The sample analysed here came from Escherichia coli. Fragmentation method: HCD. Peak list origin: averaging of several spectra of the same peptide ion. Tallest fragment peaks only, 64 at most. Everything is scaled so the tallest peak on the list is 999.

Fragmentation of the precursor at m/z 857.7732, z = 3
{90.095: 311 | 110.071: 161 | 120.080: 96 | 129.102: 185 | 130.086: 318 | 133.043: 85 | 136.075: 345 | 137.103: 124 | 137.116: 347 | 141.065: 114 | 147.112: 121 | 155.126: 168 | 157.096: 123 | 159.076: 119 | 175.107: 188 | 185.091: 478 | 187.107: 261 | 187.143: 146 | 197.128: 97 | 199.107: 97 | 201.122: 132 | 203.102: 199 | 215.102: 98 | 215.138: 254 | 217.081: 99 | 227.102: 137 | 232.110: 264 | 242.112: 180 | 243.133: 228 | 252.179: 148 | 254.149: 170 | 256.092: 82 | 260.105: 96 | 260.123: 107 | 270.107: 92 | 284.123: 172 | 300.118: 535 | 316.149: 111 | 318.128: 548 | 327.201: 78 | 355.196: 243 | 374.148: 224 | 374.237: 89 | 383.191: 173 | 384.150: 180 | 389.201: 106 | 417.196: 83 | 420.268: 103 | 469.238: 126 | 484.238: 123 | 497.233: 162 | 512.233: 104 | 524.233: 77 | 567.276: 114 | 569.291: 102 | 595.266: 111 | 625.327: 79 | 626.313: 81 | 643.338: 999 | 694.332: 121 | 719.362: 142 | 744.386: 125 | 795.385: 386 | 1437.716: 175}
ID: QSAAIDLRC(cam)VNMVADLWHAPAPK(+8) (tentative)
Ion assignments: 110.07 (imm. H); 133.04 (imm. C(cam)); 137.12 (y(1)-H2O); 155.13 (y(1)); 252.18 (y(2)); 270.11 (b(3)-NH3); 420.27 (y(4))